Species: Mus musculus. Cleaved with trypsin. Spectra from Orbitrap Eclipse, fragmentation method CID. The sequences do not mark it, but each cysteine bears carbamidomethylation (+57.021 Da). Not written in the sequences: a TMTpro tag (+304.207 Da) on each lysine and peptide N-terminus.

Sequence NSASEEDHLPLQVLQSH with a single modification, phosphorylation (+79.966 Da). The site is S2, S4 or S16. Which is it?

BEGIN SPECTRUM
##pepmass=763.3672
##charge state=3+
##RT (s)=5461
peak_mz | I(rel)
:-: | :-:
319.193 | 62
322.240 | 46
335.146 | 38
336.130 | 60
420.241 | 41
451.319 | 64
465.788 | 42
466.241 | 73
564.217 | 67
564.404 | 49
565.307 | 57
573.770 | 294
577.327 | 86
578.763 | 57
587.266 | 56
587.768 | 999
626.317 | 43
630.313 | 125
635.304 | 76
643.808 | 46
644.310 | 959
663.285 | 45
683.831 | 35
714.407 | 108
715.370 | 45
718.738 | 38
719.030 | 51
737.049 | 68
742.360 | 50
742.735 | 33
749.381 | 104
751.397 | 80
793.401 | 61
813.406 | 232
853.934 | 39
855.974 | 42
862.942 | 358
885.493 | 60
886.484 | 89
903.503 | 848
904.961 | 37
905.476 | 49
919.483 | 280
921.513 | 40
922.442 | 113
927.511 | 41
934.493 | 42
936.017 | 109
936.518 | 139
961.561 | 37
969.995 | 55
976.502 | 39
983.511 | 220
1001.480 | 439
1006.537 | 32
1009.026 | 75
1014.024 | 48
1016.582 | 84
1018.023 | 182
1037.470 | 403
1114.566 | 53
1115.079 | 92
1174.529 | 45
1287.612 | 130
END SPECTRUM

It is on S16, making the peptide NSASEEDHLPLQVLQS[+79.9663]H. The ion evidence from b8++ at 587.768, b9++ at 644.310 and y8 at 1001.480 matches a modified S16 and not a modification on S4. The ions b8++ at 587.768, b9++ at 644.310 and y8 at 1001.480 fit S16 and not S2.

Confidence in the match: firm
Peak labels: 564.217 -> y4, 663.285 -> y5, 1001.480 -> y8, 1114.566 -> y9, 626.317 -> y10++, 683.831 -> y11++, 577.327 -> b3, 793.401 -> b5, 922.442 -> b6, 1037.470 -> b7, 1174.529 -> b8, 587.768 -> b8++, 1287.612 -> b9, 644.310 -> b9++, 749.381 -> b11++, 813.406 -> b12++, 862.942 -> b13++, 919.483 -> b14++, 983.511 -> b15++, 466.241 -> y4-H3PO4, 565.307 -> y5-H3PO4, 903.503 -> y8-H3PO4, 1016.582 -> y9-H3PO4, 578.763 -> b8-H2O++, 635.304 -> b9-H2O++, 853.934 -> b13-H2O++, 1018.023 -> b16-H3PO4++